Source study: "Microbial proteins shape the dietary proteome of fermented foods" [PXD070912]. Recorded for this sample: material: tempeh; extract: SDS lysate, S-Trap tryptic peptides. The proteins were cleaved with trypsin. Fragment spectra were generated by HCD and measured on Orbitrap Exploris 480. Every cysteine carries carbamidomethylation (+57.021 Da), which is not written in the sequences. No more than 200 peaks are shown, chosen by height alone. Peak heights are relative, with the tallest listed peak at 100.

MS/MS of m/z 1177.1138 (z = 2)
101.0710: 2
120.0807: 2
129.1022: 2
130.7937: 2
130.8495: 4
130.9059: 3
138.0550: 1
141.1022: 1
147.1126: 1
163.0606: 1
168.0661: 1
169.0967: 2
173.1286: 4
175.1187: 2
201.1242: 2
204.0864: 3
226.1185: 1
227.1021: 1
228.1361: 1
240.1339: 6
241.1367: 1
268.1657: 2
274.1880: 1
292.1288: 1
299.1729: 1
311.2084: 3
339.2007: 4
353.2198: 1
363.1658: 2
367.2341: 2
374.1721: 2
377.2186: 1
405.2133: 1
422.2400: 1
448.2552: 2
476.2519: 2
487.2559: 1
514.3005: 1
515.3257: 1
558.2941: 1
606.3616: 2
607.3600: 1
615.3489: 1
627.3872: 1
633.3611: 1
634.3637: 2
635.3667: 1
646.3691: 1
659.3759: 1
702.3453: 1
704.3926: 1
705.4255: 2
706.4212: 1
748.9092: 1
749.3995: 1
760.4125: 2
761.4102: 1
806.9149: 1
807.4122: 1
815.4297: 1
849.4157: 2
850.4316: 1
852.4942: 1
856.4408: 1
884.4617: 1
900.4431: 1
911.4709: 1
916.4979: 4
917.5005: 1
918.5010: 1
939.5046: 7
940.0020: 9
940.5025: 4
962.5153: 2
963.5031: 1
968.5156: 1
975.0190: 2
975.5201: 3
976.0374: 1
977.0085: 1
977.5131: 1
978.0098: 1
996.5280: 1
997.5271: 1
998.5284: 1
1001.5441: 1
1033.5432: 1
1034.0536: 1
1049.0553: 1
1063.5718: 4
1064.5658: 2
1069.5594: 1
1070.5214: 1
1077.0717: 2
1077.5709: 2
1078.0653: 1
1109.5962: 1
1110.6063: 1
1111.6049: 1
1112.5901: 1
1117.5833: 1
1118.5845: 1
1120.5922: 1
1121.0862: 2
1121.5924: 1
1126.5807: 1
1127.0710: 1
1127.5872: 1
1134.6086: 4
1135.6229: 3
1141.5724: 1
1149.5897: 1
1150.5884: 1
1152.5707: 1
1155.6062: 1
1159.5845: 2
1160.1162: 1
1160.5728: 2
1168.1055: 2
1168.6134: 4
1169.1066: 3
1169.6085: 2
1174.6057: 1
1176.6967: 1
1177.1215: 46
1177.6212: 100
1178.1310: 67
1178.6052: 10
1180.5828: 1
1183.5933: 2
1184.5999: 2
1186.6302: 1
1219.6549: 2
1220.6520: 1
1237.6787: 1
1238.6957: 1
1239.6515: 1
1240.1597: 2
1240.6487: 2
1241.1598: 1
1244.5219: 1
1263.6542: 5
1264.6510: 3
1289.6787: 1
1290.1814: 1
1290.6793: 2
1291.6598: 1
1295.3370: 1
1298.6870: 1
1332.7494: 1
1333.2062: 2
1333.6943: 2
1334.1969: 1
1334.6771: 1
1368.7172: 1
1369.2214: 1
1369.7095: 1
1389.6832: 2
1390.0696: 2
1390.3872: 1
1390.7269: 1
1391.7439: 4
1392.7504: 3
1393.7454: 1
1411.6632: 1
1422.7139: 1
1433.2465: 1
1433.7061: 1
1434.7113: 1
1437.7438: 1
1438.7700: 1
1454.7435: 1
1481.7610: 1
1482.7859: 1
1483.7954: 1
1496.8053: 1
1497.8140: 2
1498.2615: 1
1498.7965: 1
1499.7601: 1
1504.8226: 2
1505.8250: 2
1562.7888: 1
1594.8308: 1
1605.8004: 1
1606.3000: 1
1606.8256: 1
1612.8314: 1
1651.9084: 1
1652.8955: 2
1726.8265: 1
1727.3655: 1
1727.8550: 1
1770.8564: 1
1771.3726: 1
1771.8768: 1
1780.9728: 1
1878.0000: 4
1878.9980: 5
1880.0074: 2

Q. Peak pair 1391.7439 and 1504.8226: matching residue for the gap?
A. The gap equals 113.0787 and corresponds to leucine or isoleucine (L/I), which has a residue mass of 113.0841.

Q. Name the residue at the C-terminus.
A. Arginine, i.e. R.

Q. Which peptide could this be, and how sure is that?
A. LSGFAPEFLKEAFGVNMQIVR
Confidence: 0.90

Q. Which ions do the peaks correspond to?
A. [(101.0710, "immonium Q"), (120.0807, "immonium F"), (141.1022, "int(AP-CO)"), (169.0967, "int(AP)"), (173.1286, "a2"), (175.1187, "y1"), (201.1242, "b2"), (227.1021, "int(PE)"), (240.1339, "b3-H2O"), (241.1367, "b3-H2O isotope"), (274.1880, "y2"), (292.1288, "int(SGF)"), (363.1658, "int(SGFA)"), (374.1721, "int(PEF)"), (377.2186, "a4"), (405.2133, "b4"), (448.2552, "a5"), (476.2519, "b5"), (487.2559, "int(PEFL)"), (515.3257, "y4"), (615.3489, "int(PEFLK)"), (646.3691, "y5"), (702.3453, "b7"), (760.4125, "y6"), (761.4102, "y6 isotope"), (849.4157, "b8"), (916.4979, "y8"), (917.5005, "y8 isotope"), (918.5010, "y8 2nd isotope"), (939.5046, "y16 2+"), (940.0020, "y16 2+ isotope"), (940.5025, "y16 2+ 2nd isotope"), (975.0190, "y17 2+"), (975.5201, "y17 2+ isotope"), (1063.5718, "y9"), (1064.5658, "y9 isotope"), (1077.0717, "y19 2+"), (1077.5709, "y19 2+ isotope"), (1078.0653, "y19 2+ 2nd isotope"), (1117.5833, "y10-NH3"), (1118.5845, "y10-NH3 isotope"), (1120.5922, "y20 2+"), (1121.0862, "y20 2+ isotope"), (1121.5924, "y20 2+ 2nd isotope"), (1134.6086, "y10"), (1168.1055, "prec-H2O 2+"), (1168.6134, "prec-NH3 2+"), (1169.1066, "prec-NH3 2+ isotope"), (1169.6085, "prec-NH3 2+ 2nd isotope"), (1177.1215, "prec 2+"), (1177.6212, "prec 2+ isotope"), (1178.1310, "prec 2+ 2nd isotope"), (1219.6549, "b11"), (1220.6520, "b11 isotope"), (1263.6542, "y11"), (1264.6510, "y11 isotope"), (1391.7439, "y12"), (1392.7504, "y12 isotope"), (1393.7454, "y12 2nd isotope"), (1437.7438, "b13"), (1504.8226, "y13"), (1505.8250, "y13 isotope"), (1651.9084, "y14"), (1878.0000, "y16"), (1878.9980, "y16 isotope"), (1880.0074, "y16 2nd isotope")]